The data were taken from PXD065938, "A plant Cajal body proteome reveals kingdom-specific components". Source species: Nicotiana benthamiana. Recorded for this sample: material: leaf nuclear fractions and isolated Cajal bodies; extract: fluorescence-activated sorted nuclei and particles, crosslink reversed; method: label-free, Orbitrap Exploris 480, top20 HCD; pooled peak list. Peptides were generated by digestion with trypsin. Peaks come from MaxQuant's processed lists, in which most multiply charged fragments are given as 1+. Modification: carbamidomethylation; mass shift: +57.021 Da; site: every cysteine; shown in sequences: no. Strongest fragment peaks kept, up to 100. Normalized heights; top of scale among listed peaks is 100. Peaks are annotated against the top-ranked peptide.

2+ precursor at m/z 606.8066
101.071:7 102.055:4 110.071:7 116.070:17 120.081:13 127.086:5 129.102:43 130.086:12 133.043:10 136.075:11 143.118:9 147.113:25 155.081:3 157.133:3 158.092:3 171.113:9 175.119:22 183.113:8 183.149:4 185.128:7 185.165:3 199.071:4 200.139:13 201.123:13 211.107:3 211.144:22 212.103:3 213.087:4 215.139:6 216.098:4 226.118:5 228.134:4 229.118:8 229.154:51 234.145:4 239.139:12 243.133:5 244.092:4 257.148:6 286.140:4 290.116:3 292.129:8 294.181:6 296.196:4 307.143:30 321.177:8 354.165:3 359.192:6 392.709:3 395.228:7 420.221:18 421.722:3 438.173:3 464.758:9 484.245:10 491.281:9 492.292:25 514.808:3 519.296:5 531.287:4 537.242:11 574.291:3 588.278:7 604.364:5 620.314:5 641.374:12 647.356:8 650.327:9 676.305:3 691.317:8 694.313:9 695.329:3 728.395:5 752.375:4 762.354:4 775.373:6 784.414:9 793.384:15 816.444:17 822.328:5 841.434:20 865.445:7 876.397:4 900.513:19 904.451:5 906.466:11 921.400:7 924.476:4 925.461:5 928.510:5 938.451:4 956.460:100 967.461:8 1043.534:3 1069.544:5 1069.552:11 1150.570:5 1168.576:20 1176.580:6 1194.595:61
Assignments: 147.11 y1; 307.14 y2; 420.22 y3; 519.30 y4; 647.36 y5; 784.41 y6; 392.71 y6^2; 841.43 y7; 956.46 y8; 1069.54 y9; 257.15 b2; 694.31 b6; 793.38 b7; 906.47 b8; 129.10 y1-H2O; 130.09 y1-NH3; 290.12 y2-NH3; 938.45 y8-H2O; 239.14 b2-H2O; 354.17 b3-H2O; 676.31 b6-H2O; 775.37 b7-H2O; 116.07 a1; 229.15 a2; 286.14 internal IDG; 438.17 internal DGHQ; 101.07 immonium Q; 110.07 immonium H; 133.04 immonium C(cam)
Rank 1: (ac)-TIDGHQVLCK (confidence 80%); or none of these (confidence 20%)